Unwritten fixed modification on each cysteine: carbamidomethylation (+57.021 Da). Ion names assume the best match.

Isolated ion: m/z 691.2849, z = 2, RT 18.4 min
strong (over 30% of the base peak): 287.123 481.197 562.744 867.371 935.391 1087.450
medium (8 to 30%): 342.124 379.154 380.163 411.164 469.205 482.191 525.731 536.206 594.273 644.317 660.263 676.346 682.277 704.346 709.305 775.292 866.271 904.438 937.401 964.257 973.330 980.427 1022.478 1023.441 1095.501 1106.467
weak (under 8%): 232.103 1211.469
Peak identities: y2 (287.123), y4 (481.197), y5 (594.273), y6 (709.305), y8 (935.391), b3-H2O (342.124), p-H2O++ (682.277)
Sequence: EETSPEDIHGMH (confidence 0.85)
Modifications: none
Precursor mass error: -4.6 ppm
Explained intensity: 32%
Bond coverage: 5 of 11
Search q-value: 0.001
Organism: Caulobacter vibrioides
Measured neutral mass: 1380.555 Da
Residues whose order the peaks leave open: E1-S4, P5-E6, H9-G10, M11-H12

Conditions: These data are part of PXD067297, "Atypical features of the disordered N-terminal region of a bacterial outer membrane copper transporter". organism=Caulobacter vibrioides NA1000. Recorded for this sample: strain: NA1000; medium: PYE. Digest: trypsin. Instrument | timsTOF Pro.